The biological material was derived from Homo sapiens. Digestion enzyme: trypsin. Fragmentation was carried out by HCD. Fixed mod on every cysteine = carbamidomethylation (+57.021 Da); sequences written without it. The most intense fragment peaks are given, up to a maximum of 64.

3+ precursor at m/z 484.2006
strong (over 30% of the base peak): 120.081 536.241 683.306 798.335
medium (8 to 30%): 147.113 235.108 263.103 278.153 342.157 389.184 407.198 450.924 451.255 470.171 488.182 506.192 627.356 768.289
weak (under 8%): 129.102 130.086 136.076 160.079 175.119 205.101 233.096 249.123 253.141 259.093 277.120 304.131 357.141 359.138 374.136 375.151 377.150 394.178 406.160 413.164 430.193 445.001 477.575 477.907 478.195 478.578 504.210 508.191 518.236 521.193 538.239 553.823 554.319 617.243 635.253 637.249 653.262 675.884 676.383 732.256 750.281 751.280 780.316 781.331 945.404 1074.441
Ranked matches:
* MTGSEFDFEEMK (very strong)
Precursor mass error: +0.5 ppm
Backbone bonds with an ion: 9 of 11
From protein: Rab GDP dissociation inhibitor beta (GDI2, P50395)
Position in protein: 424-435
Stretches of unproven order: M1-T2, G3-S4
Labelled peaks: 120.081 is immonium F | 129.102 is y1-H2O | 130.086 is y1-NH3 | 147.113 is y1 | 205.101 is a2 | 233.096 is b2 | 235.108 is internal FD-CO | 249.123 is internal EF-CO | 259.093 is internal EE | 263.103 is internal FD | 277.120 is internal EF | 278.153 is y2 | 342.157 is y5++ | 359.138 is b4-H2O | 375.151 is internal TGSE | 377.150 is b4 | 389.184 is y3-H2O | 406.160 is internal FEE | 407.198 is y3 | 478.195 is p-H2O+++ | 488.182 is b5-H2O | 506.192 is b5 | 536.241 is y4 | 635.253 is b6-H2O | 653.262 is b6 | 683.306 is y5 | 750.281 is b7-H2O | 768.289 is b7 | 798.335 is y6 | 945.404 is y7 | 1074.441 is y8